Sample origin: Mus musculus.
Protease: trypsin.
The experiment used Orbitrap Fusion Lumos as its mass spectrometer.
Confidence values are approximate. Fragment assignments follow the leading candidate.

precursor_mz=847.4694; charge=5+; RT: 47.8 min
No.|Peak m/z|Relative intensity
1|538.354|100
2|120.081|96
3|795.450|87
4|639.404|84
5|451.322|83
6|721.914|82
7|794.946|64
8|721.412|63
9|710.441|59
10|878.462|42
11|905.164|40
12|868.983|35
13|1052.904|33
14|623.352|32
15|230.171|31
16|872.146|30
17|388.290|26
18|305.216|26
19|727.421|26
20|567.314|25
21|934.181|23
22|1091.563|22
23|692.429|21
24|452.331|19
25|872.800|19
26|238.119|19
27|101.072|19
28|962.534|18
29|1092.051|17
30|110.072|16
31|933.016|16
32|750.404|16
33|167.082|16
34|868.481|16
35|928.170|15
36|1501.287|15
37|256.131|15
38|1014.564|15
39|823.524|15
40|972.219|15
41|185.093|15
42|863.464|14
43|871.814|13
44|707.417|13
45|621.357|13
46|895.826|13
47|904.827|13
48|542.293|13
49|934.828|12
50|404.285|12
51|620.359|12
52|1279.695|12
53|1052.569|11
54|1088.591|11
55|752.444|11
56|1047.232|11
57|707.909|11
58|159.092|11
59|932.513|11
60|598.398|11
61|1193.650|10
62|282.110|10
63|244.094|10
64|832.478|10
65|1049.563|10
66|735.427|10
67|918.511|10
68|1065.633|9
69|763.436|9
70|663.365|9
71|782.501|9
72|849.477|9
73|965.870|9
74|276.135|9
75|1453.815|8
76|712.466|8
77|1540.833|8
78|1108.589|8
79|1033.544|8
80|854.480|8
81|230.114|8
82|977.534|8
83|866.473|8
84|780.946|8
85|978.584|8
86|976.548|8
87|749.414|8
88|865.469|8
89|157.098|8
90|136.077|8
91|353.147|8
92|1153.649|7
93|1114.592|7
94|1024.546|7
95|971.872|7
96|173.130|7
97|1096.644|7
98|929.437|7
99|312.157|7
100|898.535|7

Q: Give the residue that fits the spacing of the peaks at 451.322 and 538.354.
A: The two peaks differ by 87.032; this matches serine (S), residue mass 87.032.

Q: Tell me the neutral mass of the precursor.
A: 4232.311 Da, which is the difference m/z − 1.00728 multiplied by 5.

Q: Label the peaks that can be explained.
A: imm. Q (101.072), imm. F (120.081), int PSA-H2O (238.119), int PSA (256.131), tag ion (305.216), b1 (404.285), y1 (451.322), y2 (538.354), b3 (620.359), b9++ (623.352), y3 (639.404), b10-NH3++ (663.365), y4-H2O (692.429), y4 (710.441), b11++ (721.412), b11++ isotope (721.914), int SDDK[TMTpro] (750.404), b12++ (794.946), b12++ isotope (795.450), y5 (823.524), b13++ (868.481), b18+++ (871.814), b18+++ isotope (872.146), b19+++ (904.827), b14++ (932.513), b14++ isotope (933.016), b16-H2O++ (1024.546), b16++ (1033.544), b23+++ (1052.569), b23+++ isotope (1052.904)

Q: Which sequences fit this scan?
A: [TMTpro]-VSEGPRPFAPVFFQSDDK[TMTpro]VSLQDPSALATSK[TMTpro]
Estimated confidence: near certain
Alternatives: none
Probably co-isolated: [TMTpro]-TSQQNVSNASEGSTWNPFDDDNFSK[TMTpro]/4 at m/z 846.66, with b3 (621.357), b4 (749.414), b5 (863.464), b6 (962.534), b7 (1049.563)